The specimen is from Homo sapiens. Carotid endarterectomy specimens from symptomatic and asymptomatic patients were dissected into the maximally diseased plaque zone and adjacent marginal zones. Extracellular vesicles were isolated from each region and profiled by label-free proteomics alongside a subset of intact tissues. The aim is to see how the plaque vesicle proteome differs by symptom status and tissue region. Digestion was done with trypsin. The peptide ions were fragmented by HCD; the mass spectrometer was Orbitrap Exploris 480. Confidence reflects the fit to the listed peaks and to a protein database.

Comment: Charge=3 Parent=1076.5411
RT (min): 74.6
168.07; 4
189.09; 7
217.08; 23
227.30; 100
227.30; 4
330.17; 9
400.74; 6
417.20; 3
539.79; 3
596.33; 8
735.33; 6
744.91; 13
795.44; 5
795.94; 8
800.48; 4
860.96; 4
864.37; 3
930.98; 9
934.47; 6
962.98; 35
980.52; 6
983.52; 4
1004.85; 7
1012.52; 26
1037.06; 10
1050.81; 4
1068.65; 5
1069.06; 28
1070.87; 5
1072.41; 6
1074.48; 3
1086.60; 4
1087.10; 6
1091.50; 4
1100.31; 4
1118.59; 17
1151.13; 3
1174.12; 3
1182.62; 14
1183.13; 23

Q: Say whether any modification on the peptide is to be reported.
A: Yes, the peptide is modified: oxidation on M14.

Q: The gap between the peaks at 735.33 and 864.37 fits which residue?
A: They sit 129.04 apart, and that matches glutamate (E) (residue mass 129.04).

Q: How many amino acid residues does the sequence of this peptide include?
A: It has 28 residues.

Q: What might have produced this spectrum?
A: {"SELSGNFEQVIVGM(ox)MTPTVLYDVQELRR": "90%", "SELSGNFEQVIVGMM(ox)TPTVLYDVQELRR": "10%"}

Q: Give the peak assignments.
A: 962.98 (y16²⁺); 1069.06 (y18²⁺); 1012.52 (y17²⁺); 1183.13 (y20²⁺ M+1); 217.08 (b2); 1118.59 (y19²⁺); 1182.62 (y20²⁺); 744.91 (y12²⁺); 1037.06 (y18-CH4SO²⁺); 930.98 (y16-CH4SO²⁺); 330.17 (b3); 596.33 (y9²⁺); 795.94 (y13²⁺ M+1); 189.09 (a2); 1087.10 (y19-CH4SO²⁺ M+1); 980.52 (y17-CH4SO²⁺); 934.47 (y15²⁺); 400.74 (y6²⁺); 735.33 (b7); 1070.87 (p-NH3³⁺); 795.44 (y13²⁺); 800.48 (y6); 1091.50 (b10); 860.96 (y14²⁺); 1086.60 (y19-CH4SO²⁺); 864.37 (b8); 1174.12 (y20-NH3²⁺); 417.20 (b4); 1074.48 (b10-NH3); 539.79 (y8²⁺)

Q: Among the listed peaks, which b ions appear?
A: b2, b3, b4, b7, b8 and b10.